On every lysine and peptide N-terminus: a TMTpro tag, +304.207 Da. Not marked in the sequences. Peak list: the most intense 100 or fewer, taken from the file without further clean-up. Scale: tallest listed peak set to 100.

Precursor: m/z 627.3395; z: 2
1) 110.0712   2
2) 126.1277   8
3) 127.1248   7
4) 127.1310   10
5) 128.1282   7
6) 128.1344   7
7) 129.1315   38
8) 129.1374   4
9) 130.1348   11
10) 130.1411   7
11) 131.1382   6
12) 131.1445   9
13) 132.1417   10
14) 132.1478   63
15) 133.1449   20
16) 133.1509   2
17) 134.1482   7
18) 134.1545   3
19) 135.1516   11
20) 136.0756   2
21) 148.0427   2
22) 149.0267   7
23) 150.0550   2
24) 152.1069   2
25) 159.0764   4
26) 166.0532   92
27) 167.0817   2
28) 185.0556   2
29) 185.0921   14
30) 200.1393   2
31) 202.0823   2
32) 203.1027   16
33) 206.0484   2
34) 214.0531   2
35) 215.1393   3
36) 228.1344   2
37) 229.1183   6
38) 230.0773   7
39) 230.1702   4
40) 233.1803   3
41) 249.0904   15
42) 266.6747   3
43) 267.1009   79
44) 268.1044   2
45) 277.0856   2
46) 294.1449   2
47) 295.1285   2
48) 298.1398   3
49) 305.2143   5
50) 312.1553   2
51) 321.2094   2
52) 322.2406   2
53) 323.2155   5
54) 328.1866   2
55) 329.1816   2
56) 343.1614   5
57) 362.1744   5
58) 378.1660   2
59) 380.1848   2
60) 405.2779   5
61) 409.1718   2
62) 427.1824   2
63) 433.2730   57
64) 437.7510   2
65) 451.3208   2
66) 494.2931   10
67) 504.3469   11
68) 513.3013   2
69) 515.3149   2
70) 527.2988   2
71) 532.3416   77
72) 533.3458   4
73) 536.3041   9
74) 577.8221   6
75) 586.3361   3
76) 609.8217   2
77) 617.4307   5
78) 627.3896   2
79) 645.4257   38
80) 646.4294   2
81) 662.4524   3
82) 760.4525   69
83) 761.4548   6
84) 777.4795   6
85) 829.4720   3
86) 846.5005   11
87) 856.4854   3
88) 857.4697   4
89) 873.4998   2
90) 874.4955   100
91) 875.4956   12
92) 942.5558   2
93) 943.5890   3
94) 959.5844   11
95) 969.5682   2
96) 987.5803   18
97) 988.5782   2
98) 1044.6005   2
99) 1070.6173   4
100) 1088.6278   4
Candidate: QVLDNLTM[Oxidation] (confidence 0.99)
Modified residues: oxidation on M8; Formula: C47[13C]7H93N11[15N]2O18S; Monoisotopic mass: 1252.6658 Da; Mass error: -1.1 ppm; Explained intensity: 87%; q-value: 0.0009; Protein match: Keratin, type I cytoskeletal 9 (KRT9, P35527); Protein positions: 262-269; Protein's organism: Homo sapiens; Precursor neutral mass: 1252.664 Da; Termini: one end was not made by the enzyme; Residues the ladder does not order: none
Identified fragments:
874.4955	b5
166.0532	y1
267.1009	y2
532.3416	b2
760.4525	b4
132.1478	reporter
433.2730	b1
129.1315	reporter
645.4257	b3
133.1449	reporter
987.5803	b6
203.1027	y2-CH4SO
249.0904	y2-H2O
875.4956	b5 M+1
846.5005	a5
135.1516	reporter
130.1348	reporter
959.5844	a6
504.3469	a2
127.1310	reporter
132.1417	reporter
131.1445	reporter
126.1277	reporter
134.1482	reporter
230.0773	int. DN
128.1344	reporter
127.1248	reporter
130.1411	reporter
128.1282	reporter
229.1183	int. LD
761.4548	b4 M+1
131.1382	reporter
343.1614	int. LDN
405.2779	a1
617.4307	a3
305.2143	intact tag
362.1744	y3-H2O
857.4697	b5-NH3
1070.6173	b7-H2O
1088.6278	b7
533.3458	b2 M+1
129.1374	reporter
856.4854	b5-H2O
215.1393	int. LT
134.1545	reporter
228.1344	int. NL
646.4294	b3 M+1
133.1509	reporter
988.5782	b6 M+1
148.0427	y1-H2O
200.1393	int. NL-CO
328.1866	int. VLD
969.5682	b6-H2O
380.1848	y3
515.3149	b2-NH3
268.1044	y2 M+1
329.1816	int. NLT
202.0823	int. DN-CO

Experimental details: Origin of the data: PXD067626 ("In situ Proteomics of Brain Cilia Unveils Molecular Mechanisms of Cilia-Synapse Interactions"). In terms of species, the sample is from Mus musculus. The sample was digested using trypsin. Fragmentation was carried out by HCD.